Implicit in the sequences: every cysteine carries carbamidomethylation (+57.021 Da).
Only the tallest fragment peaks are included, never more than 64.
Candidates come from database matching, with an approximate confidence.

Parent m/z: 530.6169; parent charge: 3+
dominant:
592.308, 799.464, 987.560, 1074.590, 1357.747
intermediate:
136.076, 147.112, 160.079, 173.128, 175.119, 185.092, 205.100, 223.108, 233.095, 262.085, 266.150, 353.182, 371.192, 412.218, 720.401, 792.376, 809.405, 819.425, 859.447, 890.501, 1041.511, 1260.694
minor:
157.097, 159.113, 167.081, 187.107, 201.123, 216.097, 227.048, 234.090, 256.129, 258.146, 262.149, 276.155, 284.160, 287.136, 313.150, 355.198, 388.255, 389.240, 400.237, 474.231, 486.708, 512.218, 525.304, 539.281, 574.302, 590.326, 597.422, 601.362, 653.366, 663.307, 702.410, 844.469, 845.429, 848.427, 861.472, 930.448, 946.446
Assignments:
y1: 147.11
y6: 592.31
y7: 720.40
y9: 890.50
y10: 987.56
y11: 1074.59
y13: 1260.69
y14: 1357.75
b2: 233.10
y6-H2O: 574.30
a2: 205.10
internal-PS-CO: 157.10
internal-SV-CO: 159.11
internal-PS-H2O: 167.08
internal-PS: 185.09
internal-SV: 187.11
internal-SPA: 256.13
internal-PSV-H2O: 266.15
internal-PSV: 284.16
internal-VSPA: 355.20
internal-PSVS: 371.19
internal-PSVSPA: 539.28
Top candidate: MTPSVSPAVKPGGSFK (0.99)
Modifications: none
Formula: C71H116N18O21S
Precursor mass error: +0.3 ppm
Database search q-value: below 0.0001
Measured neutral mass: 1588.829 Da

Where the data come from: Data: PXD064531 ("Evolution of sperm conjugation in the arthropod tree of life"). Sample details: organism: Cuerna striata; material: spermatostyles (pooled from several males); extract: SDS-PAGE gel slice, in-gel tryptic digest; fraction: gel slice 2. Digestion protease: trypsin. Acquisition was done on Orbitrap Fusion Lumos.